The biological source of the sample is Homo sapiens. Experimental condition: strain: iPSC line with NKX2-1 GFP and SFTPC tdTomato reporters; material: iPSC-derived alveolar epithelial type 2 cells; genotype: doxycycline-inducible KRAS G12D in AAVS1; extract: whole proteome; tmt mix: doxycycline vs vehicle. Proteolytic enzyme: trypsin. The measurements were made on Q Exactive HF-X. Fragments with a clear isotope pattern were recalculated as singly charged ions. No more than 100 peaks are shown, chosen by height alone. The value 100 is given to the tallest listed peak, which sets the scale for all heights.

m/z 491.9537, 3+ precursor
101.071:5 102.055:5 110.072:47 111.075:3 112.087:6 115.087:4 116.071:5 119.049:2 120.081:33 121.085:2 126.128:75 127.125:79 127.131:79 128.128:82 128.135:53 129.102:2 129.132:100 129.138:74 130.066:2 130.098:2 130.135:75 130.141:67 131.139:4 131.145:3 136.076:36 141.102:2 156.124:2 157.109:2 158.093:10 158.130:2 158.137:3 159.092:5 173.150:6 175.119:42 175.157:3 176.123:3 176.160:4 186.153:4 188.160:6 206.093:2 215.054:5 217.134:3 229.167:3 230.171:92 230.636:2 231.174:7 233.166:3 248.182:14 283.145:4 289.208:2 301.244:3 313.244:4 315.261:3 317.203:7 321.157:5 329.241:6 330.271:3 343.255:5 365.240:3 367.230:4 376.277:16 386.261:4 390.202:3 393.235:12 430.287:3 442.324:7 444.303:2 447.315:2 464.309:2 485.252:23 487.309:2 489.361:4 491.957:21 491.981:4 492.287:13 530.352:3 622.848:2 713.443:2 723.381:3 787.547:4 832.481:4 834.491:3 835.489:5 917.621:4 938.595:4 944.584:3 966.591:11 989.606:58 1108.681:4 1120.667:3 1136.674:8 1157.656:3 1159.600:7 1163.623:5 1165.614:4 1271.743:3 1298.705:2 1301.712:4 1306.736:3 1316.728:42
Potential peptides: {"[TMT6plex]-SLK[TMT6plex]SDFYR": 0.99}
Modified residues: a TMT 6/10/11-plex tag on the N-terminus and a TMT 6/10/11-plex tag on K3
Formula: C62[13C]8H110N14[15N]2O18
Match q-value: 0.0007
Observed mass: 1472.839 Da
Assignments: 175.119 y(1), 485.252 y(3), 1157.656 y(7), 317.203 b(1), 430.287 b(2), 787.547 b(3), 989.606 b(5), 1136.674 b(6), 157.109 y(1)-H2O, 158.093 y(1)-NH3, 321.157 y(2)-NH3, 289.208 a(1), 1108.681 a(6), 491.957 parent^3+, 112.087 R-NH3 immonium, 120.081 F immonium, 136.076 Y immonium, 230.171 whole tag, 126.128 reporter, 127.125 reporter, 127.131 reporter, 128.128 reporter, 128.135 reporter, 129.132 reporter, 129.138 reporter, 130.135 reporter, 130.141 reporter, 131.139 reporter, 131.145 reporter, 121.085 F immonium 13C, 176.123 y(1) 13C, 231.174 whole tag 13C, 492.287 parent^3+ 13C